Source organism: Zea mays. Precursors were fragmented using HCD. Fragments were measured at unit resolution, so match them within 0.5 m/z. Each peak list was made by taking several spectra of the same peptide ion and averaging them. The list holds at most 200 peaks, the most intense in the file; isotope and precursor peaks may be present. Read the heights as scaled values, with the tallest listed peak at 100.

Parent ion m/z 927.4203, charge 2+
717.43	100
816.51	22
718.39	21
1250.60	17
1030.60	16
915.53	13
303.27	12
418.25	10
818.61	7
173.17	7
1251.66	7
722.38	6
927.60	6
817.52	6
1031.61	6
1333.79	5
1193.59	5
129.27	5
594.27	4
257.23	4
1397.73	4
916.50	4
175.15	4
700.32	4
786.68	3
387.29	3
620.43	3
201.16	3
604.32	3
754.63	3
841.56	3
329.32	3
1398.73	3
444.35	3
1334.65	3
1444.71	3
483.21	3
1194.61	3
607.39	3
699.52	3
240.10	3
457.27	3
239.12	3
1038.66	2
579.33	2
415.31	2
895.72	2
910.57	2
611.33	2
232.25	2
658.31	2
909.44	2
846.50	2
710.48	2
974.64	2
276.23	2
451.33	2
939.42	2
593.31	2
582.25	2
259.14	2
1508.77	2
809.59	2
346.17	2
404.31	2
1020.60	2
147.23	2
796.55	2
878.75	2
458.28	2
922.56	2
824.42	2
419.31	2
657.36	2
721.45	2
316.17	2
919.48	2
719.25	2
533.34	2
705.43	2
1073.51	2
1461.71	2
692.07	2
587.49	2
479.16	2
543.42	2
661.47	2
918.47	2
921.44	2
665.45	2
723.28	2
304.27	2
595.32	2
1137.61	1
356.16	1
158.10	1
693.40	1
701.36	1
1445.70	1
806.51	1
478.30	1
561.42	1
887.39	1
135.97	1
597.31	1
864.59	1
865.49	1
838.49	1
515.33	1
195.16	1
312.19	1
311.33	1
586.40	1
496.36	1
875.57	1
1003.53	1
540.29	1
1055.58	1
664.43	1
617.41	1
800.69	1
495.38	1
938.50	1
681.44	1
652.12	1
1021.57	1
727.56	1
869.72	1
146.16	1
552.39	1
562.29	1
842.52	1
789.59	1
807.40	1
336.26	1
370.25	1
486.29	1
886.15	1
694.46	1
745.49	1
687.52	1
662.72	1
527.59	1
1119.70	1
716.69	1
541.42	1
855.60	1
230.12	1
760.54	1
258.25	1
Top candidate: SLQQM[+15.9949]GYDVVPSDDAGR (confidence 0.99)
Theoretical neutral mass: 1852.8261 Da
Cleavages seen: 14 of 16
Matched peaks:
a2	173.17
y1	175.15
b2	201.16
y2	232.25
y3	303.27
b3	329.32
y4	418.25
y4 13C	419.31
b4	457.27
b5	604.32
y6	620.43
y7-NH3	700.32
y7-NH3 13C	701.36
y7	717.43
y7 13C	718.39
y8	816.51
y8 13C	817.52
y9	915.53
y9 13C	916.50
y10	1030.60
y10 13C	1031.61
b9	1038.66
y11	1193.59
y11 13C	1194.61
y12	1250.60
y12 13C	1251.66
y13	1397.73
y13 13C	1398.73